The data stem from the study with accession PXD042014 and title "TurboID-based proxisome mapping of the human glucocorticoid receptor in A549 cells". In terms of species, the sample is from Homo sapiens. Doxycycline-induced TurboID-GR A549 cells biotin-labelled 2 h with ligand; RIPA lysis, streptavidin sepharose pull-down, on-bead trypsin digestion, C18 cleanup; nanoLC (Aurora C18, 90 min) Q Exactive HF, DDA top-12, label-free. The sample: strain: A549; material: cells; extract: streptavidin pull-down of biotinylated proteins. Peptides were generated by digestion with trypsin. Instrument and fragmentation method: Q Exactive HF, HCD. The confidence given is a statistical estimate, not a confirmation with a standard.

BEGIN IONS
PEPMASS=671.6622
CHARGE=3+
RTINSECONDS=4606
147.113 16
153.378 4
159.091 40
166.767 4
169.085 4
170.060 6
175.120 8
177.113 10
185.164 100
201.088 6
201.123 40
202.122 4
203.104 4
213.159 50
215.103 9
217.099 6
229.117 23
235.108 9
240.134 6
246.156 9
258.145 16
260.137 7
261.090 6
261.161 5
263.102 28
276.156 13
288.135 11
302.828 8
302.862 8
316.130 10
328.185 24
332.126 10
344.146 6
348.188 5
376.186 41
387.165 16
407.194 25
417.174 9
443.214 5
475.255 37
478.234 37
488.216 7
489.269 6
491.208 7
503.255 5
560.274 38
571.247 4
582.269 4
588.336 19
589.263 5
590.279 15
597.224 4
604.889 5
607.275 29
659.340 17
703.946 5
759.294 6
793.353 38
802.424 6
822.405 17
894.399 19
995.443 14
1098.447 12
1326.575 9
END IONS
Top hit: VIFDIVDLCTTWEAMEK
Confidence: 0.99
Modified residues: none
Elemental formula: C91H141N19O28S2
Theoretical neutral mass: 2011.9635 Da
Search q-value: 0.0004
Source protein: Aldo-keto reductase family 1 member C3 (AKR1C3, P42330)
Protein positions: 137-153
Organism: Homo sapiens
Fragment assignments: 147.113: y1+; 159.091: imm W; 185.164: a2+; 201.088: int EA; 201.123: int DI-CO; 203.104: int TT; 213.159: b2+; 215.103: int VD; 217.099: int LC; 229.117: int DI; 235.108: int FD-CO; 258.145: y2-H2O+; 260.137: int TW-CO; 261.090: int ME; 261.161: int IF; 263.102: int FD; 276.156: y2+; 288.135: int TW; 316.130: int WE; 328.185: int DIV; 332.126: int DLC; 376.186: int IFD; 387.165: int WEA; 407.194: y3+; 417.174: int TWE; 443.214: int DIVD; 475.255: b4+; 478.234: y4+; 488.216: int TWEA; 489.269: int IFDI; 588.336: b5+; 589.263: y5-H2O+; 607.275: y5+; 793.353: y6+; 802.424: b7+; 894.399: y7+; 995.443: y8+; 1098.447: y9+; 1326.575: y11+